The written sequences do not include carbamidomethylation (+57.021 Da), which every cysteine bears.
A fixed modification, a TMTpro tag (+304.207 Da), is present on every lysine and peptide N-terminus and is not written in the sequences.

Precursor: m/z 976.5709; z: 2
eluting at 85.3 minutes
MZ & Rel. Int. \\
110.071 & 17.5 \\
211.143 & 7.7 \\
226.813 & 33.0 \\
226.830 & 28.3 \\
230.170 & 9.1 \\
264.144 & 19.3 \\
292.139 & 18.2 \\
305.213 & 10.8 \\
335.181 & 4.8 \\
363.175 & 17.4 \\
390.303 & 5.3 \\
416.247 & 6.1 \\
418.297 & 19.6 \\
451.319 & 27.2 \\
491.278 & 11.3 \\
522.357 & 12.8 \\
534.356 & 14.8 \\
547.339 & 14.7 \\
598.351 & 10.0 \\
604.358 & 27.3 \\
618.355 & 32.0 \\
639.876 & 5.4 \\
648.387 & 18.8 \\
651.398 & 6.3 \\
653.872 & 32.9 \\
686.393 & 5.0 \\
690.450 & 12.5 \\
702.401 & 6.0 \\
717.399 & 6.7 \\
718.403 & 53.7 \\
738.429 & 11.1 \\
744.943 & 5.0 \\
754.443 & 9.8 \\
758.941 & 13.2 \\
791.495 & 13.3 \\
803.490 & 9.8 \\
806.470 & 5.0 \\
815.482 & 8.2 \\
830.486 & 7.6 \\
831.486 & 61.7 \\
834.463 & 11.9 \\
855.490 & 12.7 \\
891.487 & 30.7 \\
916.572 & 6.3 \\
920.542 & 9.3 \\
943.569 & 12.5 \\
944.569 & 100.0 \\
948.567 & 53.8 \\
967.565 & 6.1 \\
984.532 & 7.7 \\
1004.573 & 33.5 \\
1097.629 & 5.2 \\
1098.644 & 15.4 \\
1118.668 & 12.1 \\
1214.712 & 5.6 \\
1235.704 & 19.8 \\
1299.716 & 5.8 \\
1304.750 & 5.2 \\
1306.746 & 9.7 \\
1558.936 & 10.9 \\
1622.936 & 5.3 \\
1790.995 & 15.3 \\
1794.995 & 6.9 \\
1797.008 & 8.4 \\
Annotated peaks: y1 +K at 451.32, y2 +A at 522.36, y3 +E at 651.40, y4 +S at 738.43, y6 +PL at 948.57, y8 +GL at 1118.67, y9 +W at 1304.75, b1 +L at 418.30, b2 +E at 547.34, b3 +T at 648.39, b4 +W at 834.46, b5 +G at 891.49, b6 +L at 1004.57, b8 +PL at 1214.71, a1 at 390.30, a4 at 806.47, p-H2O^2 at 967.57, intact tag at 305.21
Sequences that fit:
1) LETWGLPLSEAK, 99%
PTMs: only the fixed ones
Formula: C78[13C]14H148N16[15N]4O25
Calculated monoisotopic mass: 1951.1276 Da
Error: -0.2 ppm
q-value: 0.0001
Observed mass: 1951.127 Da
Order not fixed by the main ion series: P7-L8
Another precursor seems to contribute: GELNILPGHAPLITTLETGVM[Oxidation]K [z=3] - b2 at 491.28, y2 at 598.35, b3 at 604.36, b4 at 718.40, y4 at 754.44, b5 at 831.49, y5 at 855.49, b6 at 944.57, y6 at 984.53, b8 at 1098.64, b9 at 1235.70, y9 at 1299.72, b10 at 1306.75, y12 at 1622.94

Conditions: The enzyme used for digestion was trypsin. The spectra were recorded on Orbitrap Fusion Lumos.